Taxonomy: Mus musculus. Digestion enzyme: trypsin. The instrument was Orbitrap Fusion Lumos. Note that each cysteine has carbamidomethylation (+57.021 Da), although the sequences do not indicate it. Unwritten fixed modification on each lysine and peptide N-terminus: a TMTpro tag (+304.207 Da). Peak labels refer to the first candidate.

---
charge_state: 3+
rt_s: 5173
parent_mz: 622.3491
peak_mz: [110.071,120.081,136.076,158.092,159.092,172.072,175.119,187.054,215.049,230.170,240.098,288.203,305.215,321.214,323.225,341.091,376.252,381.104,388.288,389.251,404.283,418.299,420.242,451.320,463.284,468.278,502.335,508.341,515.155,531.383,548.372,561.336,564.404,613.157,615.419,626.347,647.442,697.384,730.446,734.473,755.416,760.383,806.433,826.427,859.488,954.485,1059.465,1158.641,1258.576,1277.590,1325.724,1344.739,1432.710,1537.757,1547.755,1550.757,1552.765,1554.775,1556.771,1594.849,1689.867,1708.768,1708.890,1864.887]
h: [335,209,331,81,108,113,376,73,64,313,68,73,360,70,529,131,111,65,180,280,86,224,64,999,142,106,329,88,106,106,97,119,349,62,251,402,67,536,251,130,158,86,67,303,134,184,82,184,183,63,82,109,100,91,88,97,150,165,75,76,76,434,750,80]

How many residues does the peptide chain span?
It has 11 residues.

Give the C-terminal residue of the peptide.
Residue: lysine (K).

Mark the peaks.
mz,ion
136.076,immonium Y
305.215,intact tag
376.252,b1
451.320,y1
463.284,b2
564.404,y2
626.347,b3
647.442,y3-CH4SO
697.384,b4
734.473,y4-CH4SO
826.427,b5
954.485,b6

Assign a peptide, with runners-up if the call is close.
ASYAEQLSM[Oxidation]LK
Probability: 99%

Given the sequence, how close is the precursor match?
The mass error is -0.4 ppm, as the calculated m/z is 622.3493.

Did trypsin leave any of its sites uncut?
No missed cleavages.